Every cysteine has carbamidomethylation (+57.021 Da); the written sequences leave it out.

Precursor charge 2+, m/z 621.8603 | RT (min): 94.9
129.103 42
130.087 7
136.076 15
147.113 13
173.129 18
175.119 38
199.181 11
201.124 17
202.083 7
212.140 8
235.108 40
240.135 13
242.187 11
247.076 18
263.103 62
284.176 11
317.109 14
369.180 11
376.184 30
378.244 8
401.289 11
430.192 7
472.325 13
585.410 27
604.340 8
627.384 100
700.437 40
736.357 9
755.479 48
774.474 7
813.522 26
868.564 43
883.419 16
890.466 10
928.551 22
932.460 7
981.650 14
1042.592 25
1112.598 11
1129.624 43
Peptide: ISNDLDLALIR [almost certain, 99%]
Modified residues: none
Formula: C54H95N15O18
Calculated mass: 1241.6980 Da
Precursor mass error: +6.5 ppm
Cleavages seen: 9 of 10
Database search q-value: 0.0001
Taxon: Bombyx mori
Measured neutral mass: 1241.706 Da
Peak labels:
- 173.13: a2
- 175.12: y1
- 201.12: b2
- 317.11: internal-SND
- 401.29: y3
- 430.19: b4
- 472.33: y4
- 585.41: y5
- 700.44: y6
- 813.52: y7
- 928.55: y8
- 1042.59: y9
- 1112.60: y10-17
- 1129.62: y10

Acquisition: The sample analysed here came from Bombyx mori. Enzyme: trypsin. Acquisition details: instrument Orbitrap Exploris 480, fragmentation HCD.